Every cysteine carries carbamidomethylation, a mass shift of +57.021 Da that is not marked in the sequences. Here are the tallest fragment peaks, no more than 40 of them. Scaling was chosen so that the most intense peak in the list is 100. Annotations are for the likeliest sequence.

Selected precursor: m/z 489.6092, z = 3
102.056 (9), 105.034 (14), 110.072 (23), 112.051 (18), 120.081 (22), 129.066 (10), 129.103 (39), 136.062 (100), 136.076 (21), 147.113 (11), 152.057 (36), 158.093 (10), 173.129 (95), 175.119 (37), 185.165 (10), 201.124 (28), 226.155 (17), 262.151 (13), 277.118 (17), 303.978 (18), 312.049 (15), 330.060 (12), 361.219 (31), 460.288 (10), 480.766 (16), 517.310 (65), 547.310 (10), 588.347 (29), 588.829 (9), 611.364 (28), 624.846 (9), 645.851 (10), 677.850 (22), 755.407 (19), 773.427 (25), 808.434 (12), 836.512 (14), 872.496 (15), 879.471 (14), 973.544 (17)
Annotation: {"110.072": "H immonium", "129.066": "internal GA", "158.093": "y1-NH3", "173.129": "a2", "175.119": "y1", "201.124": "b2", "262.151": "y2", "361.219": "y3", "460.288": "y4", "517.310": "y5", "588.347": "y6", "624.846": "y14-H2O^2", "773.427": "y9", "808.434": "b9", "872.496": "y10", "879.471": "b10", "973.544": "y11"}
Call: SLVGHTVGGAAGVVSR
Reliability: near certain, 99%
Mods: none; Monoisotopic mass: 1465.8001 Da; Precursor mass error: +3.8 ppm; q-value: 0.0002; From protein: Intermembrane lipid transfer protein VPS13C (Vps13c, Q8BX70); Residues: 3460-3475

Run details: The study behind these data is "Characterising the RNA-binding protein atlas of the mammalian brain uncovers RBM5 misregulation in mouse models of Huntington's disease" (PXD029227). The specimen is from Mus musculus. The study develops brain-pCLAP, a UV cross-linking and oligo(dT) pull-down workflow that identifies RNA-binding proteins and their RNA-binding regions in mouse brain. In these runs, one hemisphere of each wild-type mouse brain was UV cross-linked and the other was left un-cross-linked as background control. Four mice were used. Sample details: material: brain hemisphere dissociated cells; genotype: wild type (R6/2 littermate); treatment: UV cross-linked (254 nm); extract: oligo(dT) pull-down of RNA-bound peptides; method: Q Exactive HF, C18 nanoLC, DDA. The digesting enzyme was trypsin. The spectra were recorded with HCD fragmentation.